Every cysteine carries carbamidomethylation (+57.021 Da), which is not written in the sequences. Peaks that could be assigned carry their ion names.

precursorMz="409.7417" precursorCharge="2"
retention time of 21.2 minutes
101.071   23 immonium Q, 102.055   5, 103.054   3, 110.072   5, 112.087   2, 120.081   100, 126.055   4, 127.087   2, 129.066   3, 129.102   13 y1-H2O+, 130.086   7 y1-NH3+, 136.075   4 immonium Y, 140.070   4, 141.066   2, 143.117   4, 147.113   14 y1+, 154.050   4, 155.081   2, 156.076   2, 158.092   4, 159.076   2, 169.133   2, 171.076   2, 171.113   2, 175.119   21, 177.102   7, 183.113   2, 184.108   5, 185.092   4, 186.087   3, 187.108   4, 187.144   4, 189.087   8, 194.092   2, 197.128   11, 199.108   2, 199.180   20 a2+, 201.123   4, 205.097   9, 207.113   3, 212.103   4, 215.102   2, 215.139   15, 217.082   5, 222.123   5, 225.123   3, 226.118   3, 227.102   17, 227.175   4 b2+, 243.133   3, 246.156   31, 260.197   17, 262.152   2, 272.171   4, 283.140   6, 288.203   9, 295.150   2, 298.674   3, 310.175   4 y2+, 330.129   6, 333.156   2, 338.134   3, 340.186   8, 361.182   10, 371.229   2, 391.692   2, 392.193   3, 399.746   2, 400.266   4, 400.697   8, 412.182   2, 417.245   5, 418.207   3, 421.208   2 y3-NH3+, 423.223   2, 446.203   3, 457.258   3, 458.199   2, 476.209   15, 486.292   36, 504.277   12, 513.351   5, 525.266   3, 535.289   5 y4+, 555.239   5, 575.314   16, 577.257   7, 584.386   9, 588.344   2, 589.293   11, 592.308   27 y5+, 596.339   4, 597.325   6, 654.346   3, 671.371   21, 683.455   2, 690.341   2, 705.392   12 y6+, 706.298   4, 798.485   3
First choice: ILGPQYK
Posterior probability: 90%
Molecular formula: C39H63N9O10
Calculated monoisotopic mass: 817.4698 Da
Precursor mass error: -1.1 ppm
Source protein: Glycerol-3-phosphate acyltransferase (plsB, P9WI61)
Protein positions: 181-187
Taxon: Mycobacterium tuberculosis
Measured neutral mass: 817.469 Da

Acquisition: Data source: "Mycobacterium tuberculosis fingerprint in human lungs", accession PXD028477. Species listed for the study: Homo sapiens and Mycobacterium tuberculosis H37Rv. The sample: material: exhaled breath condensate; extract: total protein, trypsin digest. For digestion, trypsin was used. The peptides were measured on Q Exactive HF-X.